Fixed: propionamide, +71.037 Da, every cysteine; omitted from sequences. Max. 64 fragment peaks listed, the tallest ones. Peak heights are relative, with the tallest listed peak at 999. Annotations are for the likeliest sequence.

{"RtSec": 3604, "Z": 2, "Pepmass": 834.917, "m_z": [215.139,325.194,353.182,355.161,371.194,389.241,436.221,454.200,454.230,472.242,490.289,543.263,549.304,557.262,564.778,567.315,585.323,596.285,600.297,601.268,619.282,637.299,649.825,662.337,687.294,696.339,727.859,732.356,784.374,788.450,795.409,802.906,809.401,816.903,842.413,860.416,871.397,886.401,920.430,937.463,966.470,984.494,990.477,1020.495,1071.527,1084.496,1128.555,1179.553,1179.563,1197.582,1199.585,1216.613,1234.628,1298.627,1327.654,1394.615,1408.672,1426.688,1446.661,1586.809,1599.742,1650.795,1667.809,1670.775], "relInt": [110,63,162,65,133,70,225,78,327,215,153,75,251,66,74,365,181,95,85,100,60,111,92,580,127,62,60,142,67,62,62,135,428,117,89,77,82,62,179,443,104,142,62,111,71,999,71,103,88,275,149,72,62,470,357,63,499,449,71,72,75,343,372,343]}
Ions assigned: 389.241 [y3+], 490.289 [y4+], 662.337 [y6+], 809.401 [y7+], 937.463 [y8+], 1084.496 [y9+], 1197.582 [y10+], 1298.627 [y11+], 649.825 [y11++], 1426.688 [y12+], 371.194 [b3+], 472.242 [b4+], 585.323 [b5+], 732.356 [b6+], 860.416 [b7+], 1179.553 [b10+], 920.430 [y8-NH3+], 1020.495 [y9-CH4SO+], 1179.563 [y10-H2O+], 1234.628 [y11-CH4SO+], 1408.672 [y12-H2O+], 353.182 [b3-H2O+], 454.230 [b4-H2O+], 567.315 [b5-H2O+], 842.413 [b7-H2O+], 990.477 [b8-NH3+], 215.139 [a2+]
Peptide: EIQTLM[Oxidation]QFGDTEIK (confidence 0.99)
PTMs: oxidation on M6 | Calculated monoisotopic mass: 1667.8076 Da | Share of listed intensity explained: 60% | Bonds covered: 9 of 13 | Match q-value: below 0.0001 | Taxon: Homo sapiens | Precursor neutral mass: 1667.819 Da | Order not shown by the fragments: E1-I2, G9-D10, E12-K14

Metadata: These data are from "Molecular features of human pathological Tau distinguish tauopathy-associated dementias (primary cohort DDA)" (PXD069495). The sample analysed here came from Homo sapiens. Conditions of this sample: material: cerebral cortex; clinical group: chronic traumatic encephalopathy; extract: sarkosyl-insoluble fraction. Peptides were generated by digestion with trypsin. For these measurements the instrument was timsTOF Pro.